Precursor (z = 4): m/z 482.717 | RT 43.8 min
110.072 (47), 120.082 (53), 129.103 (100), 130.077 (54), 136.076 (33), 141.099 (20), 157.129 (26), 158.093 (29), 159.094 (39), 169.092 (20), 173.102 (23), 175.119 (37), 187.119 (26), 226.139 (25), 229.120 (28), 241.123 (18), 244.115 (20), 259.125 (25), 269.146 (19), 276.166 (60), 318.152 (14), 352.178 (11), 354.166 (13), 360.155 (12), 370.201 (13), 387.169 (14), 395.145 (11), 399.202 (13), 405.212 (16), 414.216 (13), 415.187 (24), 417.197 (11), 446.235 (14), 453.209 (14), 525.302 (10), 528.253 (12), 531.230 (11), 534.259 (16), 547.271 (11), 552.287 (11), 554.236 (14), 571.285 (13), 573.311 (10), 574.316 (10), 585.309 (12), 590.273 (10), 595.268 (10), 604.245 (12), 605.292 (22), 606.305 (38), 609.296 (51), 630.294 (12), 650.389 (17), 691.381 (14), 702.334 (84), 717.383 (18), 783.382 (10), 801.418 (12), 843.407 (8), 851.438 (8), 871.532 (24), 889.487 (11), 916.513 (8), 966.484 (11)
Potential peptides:
1. PKYDNSNADQWGFETR (fairly high, 90%)
Theoretical neutral mass: 1926.8497 Da
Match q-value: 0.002
Source protein: O-acetyl-L-homoserine sulfhydrylase (metY, Q79VI4)
Location: 2-17
Precursor neutral mass: 1926.839 Da
Residues the ladder does not order: P1-W11
Assigned peaks: 175.119 y1; 276.166 y2; 405.212 y3; 552.287 y4; 609.296 y5; 158.093 y1-NH3; 534.259 y4-H2O; 453.209 y7-H2O++; 244.115 b4-NH3++; 120.082 immonium F; 136.076 immonium Y; 159.094 immonium W

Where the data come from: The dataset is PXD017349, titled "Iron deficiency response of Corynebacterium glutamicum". Species sampled: Corynebacterium glutamicum ATCC 13032. The digest was prepared with trypsin. Acquisition instrument: TripleTOF 6600.